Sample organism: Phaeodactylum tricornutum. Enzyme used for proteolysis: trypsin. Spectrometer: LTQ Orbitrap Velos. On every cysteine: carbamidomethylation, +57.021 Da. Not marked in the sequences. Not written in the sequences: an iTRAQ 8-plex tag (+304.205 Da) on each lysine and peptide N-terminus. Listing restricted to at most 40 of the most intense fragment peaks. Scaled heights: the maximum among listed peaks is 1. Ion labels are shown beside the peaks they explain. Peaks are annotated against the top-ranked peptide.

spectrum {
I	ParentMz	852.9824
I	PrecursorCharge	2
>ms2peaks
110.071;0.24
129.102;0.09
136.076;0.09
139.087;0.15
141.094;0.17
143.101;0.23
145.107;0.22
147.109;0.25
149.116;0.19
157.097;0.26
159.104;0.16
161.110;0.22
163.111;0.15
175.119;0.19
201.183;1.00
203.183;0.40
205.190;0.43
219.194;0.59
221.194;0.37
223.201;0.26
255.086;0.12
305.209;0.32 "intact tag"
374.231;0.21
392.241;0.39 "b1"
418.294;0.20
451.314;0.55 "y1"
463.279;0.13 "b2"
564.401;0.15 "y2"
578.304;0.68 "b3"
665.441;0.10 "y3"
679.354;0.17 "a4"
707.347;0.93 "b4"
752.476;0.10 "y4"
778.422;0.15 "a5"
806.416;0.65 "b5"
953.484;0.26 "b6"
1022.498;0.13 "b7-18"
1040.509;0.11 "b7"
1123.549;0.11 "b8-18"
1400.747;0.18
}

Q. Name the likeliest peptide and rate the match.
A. SADEVFSTLK
ID confidence: 99%
Alternative assignments: nothing close

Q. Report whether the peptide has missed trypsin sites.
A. No, none.